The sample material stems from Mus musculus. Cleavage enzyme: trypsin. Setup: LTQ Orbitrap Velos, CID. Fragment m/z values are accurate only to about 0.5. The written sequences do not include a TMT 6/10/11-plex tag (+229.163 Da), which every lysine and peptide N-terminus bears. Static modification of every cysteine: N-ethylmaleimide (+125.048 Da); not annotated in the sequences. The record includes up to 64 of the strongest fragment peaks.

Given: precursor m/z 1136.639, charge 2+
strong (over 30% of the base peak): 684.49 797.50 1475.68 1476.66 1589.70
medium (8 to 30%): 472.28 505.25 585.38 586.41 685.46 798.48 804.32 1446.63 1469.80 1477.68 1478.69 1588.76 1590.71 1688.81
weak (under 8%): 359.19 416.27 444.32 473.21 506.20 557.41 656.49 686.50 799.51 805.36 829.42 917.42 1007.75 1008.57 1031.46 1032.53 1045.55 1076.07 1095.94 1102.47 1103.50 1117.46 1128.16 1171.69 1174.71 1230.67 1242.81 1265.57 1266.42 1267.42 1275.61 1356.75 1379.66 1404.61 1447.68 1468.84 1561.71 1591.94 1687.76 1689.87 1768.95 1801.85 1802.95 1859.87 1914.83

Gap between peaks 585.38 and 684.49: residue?
The gap comes to 99.11. The residue that fits is valine (V), residue mass 99.07.

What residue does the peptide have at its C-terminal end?
Arginine, written R.

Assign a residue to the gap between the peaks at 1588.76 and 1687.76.
The spacing of 99.00 matches valine (V), whose residue mass is 99.07.

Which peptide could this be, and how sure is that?
ELLVLPIYANLPSDMQAR
Match confidence: very strong, 99%
Could also be: nothing close

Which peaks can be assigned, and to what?
505.25 y4 | 804.32 y7 +PSD | 917.42 y8 +L | 1031.46 y9 +N | 1102.47 y10 +A | 1265.57 y11 +Y | 1475.68 y13 +PI | 1588.76 y14 +L | 1687.76 y15 +V | 359.19 b1 +E | 472.28 b2 +L | 585.38 b3 +L | 684.49 b4 +V | 797.50 b5 +L | 1007.75 b7 +PI | 1468.84 b11 | 444.32 a2 | 557.41 a3 | 656.49 a4 | 473.21 b2 isotope | 506.20 y4 isotope | 685.46 b4 isotope | 798.48 b5 isotope | 805.36 y7 isotope | 1032.53 y9 isotope | 1103.50 y10 isotope

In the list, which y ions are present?
y4, y7, y8, y9, y10, y11, y13, y14 and y15.

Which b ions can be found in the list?
b1, b2, b3, b4, b5, b7 and b11.

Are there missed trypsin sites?
None present.